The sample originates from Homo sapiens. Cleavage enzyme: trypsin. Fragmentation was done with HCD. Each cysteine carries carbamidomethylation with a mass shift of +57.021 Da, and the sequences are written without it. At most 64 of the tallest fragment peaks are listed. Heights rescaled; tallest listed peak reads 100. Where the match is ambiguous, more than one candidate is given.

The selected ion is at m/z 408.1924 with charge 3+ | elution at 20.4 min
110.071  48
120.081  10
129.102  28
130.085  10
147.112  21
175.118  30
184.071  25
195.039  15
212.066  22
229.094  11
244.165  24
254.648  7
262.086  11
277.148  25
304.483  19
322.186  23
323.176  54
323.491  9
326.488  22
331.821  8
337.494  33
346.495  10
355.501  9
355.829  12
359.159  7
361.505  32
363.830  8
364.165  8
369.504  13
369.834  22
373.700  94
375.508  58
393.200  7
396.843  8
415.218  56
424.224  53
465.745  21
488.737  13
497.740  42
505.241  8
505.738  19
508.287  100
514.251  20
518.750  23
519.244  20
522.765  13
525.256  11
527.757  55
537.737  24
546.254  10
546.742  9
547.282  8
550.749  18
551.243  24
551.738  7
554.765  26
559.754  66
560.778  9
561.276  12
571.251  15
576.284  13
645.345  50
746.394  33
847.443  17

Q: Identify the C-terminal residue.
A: Arginine (R)

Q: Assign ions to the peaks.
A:
175.118 y1 +R
322.186 y2 +F
508.287 y4 +VS
254.648 y4++
645.345 y5 +H
323.176 y5++
746.394 y6 +T
373.700 y6++
847.443 y7 +T
424.224 y7++
497.740 y8++ +M[Oxidation]
554.765 y9++ +N
229.094 b2 +NN
415.218 y7-H2O++
465.745 y8-CH4SO++
488.737 y8-H2O++
522.765 y9-CH4SO++
546.254 y9-NH3++
212.066 b2-NH3
262.086 int NM[Oxidation]
110.071 Imm-H
120.081 Imm-F

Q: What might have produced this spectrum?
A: NNM[Oxidation]TTHVSFR - almost certain

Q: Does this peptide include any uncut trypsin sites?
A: No missed sites.

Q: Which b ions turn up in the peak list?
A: b2.

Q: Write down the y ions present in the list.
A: y1, y2, y4, y5, y6, y7, y8 and y9.